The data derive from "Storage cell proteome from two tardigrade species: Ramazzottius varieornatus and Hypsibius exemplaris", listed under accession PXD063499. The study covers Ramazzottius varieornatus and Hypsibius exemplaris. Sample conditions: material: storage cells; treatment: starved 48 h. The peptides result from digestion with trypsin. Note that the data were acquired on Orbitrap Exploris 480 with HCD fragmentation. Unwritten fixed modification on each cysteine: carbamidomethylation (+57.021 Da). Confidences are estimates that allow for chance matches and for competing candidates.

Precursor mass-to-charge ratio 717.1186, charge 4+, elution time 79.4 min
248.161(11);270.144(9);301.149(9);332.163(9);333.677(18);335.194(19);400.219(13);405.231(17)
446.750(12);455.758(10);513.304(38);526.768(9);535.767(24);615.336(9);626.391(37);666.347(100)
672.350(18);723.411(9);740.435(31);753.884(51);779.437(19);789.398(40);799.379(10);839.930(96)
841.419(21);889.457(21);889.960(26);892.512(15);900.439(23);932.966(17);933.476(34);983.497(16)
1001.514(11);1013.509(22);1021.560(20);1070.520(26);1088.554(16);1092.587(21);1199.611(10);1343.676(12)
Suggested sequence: KGDVILNCTSVTAYGGHAELIPYASTK [very high]
Mods: only the fixed ones
Theoretical neutral mass: 2864.4378 Da
Matched intensity: 84%
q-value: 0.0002
Protein: Uncharacterized protein (RvY_03543-1, A0A1D1UVH3)
Protein positions: 273-299
Protein's organism: Ramazzottius varieornatus
Order not fixed by the main ion series: K1-D3, P22-A24, T26-K27
Identified fragments:
248.161,y2+
301.149,b3+
332.163,internal PYA
333.677,y6++
335.194,y3+
400.219,b4+
513.304,b5+
535.767,b10-H2O++
615.336,y11++
626.391,b6+
666.347,y6+
672.350,y13++
723.411,b7-NH3+
740.435,b7+
753.884,y14++
779.437,y7+
789.398,y15++
839.930,y16++
889.457,y17++
889.960,y17++ isotope
892.512,y8+
932.966,y18++
933.476,y18++ isotope
983.497,y19++
1001.514,b9+
1021.560,y9+
1070.520,b10-H2O+
1088.554,b10+
1092.587,y10+
1343.676,y13+